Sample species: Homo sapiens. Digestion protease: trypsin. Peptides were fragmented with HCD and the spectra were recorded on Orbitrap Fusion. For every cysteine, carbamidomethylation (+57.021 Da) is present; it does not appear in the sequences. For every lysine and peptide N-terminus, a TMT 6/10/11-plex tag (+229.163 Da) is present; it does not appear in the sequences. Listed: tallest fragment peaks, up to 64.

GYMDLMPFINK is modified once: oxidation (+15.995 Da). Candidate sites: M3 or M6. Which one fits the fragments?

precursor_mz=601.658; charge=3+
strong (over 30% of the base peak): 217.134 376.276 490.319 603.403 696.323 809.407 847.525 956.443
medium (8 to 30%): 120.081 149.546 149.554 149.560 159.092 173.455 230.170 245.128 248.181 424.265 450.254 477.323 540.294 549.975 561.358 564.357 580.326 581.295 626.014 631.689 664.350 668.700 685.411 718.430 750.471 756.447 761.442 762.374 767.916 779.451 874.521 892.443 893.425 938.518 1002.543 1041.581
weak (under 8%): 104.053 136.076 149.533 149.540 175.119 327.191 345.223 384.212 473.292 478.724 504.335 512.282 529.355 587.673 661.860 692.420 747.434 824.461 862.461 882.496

b3 at 581.295, b4 at 696.323 and b5 at 809.407: consistent with M6, not with M3. M6 carries the modification: GYMDLM[Oxidation]PFINK.

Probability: 0.99
Peak labels: 104.053 [immonium M] | 120.081 [immonium F] | 136.076 [immonium Y] | 217.134 [internal PF-CO] | 230.170 [cleaved tag] | 245.128 [internal PF] | 376.276 [y1] | 424.265 [y5++] | 450.254 [b2] | 473.292 [y2-NH3] | 490.319 [y2] | 580.326 [parent-CH4SO+++] | 581.295 [b3] | 603.403 [y3] | 696.323 [b4] | 750.471 [y4] | 809.407 [b5] | 847.525 [y5] | 892.443 [b6-CH4SO] | 956.443 [b6]